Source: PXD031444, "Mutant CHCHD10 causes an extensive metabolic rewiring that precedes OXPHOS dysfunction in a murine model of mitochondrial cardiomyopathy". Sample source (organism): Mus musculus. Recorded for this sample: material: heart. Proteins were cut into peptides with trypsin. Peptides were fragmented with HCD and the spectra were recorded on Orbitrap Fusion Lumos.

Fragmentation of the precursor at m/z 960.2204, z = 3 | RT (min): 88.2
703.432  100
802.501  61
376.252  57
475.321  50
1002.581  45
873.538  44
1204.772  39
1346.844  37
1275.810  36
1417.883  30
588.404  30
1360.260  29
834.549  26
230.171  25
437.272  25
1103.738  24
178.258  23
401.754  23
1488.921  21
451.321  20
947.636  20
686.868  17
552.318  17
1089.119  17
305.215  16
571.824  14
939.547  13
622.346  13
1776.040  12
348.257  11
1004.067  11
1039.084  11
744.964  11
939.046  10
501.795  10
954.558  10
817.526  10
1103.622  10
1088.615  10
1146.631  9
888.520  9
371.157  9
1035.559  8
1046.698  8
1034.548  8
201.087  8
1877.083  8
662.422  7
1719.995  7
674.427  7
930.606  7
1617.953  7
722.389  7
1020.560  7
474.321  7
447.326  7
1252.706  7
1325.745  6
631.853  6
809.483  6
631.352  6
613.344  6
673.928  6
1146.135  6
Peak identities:
451.32,y(1)
834.55,y(5)
947.64,y(6)
474.32,y(6)²⁺
1046.70,y(7)
1204.77,y(9)
1275.81,y(10)
1346.84,y(11)
673.93,y(11)²⁺
1417.88,y(12)
1488.92,y(13)
744.96,y(13)²⁺
1617.95,y(14)
809.48,y(14)²⁺
1776.04,y(16)
888.52,y(16)²⁺
1877.08,y(17)
939.05,y(17)²⁺
1039.08,y(19)²⁺
1088.62,y(20)²⁺
1146.14,y(21)²⁺
376.25,b(1)
475.32,b(2)
588.40,b(3)
703.43,b(4)
802.50,b(5)
873.54,b(6)
1002.58,b(7)
1103.62,b(8)
817.53,y(5)-NH3
930.61,y(6)-NH3
348.26,a(1)
447.33,a(2)
201.09,internal AE
305.22,intact tag
674.43,y(11)²⁺ iso1
939.55,y(17)²⁺ iso1
1089.12,y(20)²⁺ iso1
1146.63,y(21)²⁺ iso1
Putative peptide: (+304.21)-AVLDVAETGTEAAAATGVIGGIRK(+304.21)
P(correct): 99%
Mods: a TMTpro tag on the N-terminus and a TMTpro tag on K24
Mass error: -0.9 ppm
Backbone bonds with an ion: 18 of 23
Source protein: Serine protease inhibitor A3K (Serpina3k, P07759)
Protein positions: 361-384
Taxon: Mus musculus
Neutral mass: 2877.639 Da
Order taken from the database: G9-T10, T16-G17, G20-R23